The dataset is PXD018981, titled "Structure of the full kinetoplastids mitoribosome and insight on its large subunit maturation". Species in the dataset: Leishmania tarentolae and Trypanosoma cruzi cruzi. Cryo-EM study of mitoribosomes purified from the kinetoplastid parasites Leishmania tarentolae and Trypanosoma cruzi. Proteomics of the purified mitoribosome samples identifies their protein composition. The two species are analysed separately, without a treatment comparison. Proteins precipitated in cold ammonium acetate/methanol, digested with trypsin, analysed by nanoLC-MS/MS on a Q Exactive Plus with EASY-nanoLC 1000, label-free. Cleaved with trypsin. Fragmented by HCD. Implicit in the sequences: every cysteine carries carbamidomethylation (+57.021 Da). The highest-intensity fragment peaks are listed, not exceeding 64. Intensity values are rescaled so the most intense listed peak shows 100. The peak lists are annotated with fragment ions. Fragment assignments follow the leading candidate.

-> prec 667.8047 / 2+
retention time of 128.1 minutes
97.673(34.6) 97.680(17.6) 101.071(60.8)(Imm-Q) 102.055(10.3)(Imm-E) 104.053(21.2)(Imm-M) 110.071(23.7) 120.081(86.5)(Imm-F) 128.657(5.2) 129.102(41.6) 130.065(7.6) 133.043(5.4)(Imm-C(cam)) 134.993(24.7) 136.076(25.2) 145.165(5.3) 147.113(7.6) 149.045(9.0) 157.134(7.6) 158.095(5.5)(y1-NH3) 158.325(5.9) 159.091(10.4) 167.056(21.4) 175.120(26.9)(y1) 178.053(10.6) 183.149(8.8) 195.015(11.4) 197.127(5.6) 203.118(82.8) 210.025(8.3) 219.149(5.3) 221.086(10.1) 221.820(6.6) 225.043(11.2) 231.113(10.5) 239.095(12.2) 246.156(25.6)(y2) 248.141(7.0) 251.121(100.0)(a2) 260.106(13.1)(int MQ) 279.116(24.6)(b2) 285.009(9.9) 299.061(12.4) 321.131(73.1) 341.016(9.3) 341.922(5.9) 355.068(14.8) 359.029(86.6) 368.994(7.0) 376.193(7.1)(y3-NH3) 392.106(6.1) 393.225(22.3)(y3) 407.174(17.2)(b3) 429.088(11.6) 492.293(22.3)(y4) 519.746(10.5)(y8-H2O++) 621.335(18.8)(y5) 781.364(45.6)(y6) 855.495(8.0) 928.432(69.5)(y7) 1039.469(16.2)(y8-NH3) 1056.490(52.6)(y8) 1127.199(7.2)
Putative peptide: FMQFCEVFAR (99%)
PTMs: only the fixed ones
Backbone bonds with an ion: 8 of 9
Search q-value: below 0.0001
Organism: Leishmania tarentolae
Neutral mass: 1333.595 Da
Residues the ladder does not order: F1-M2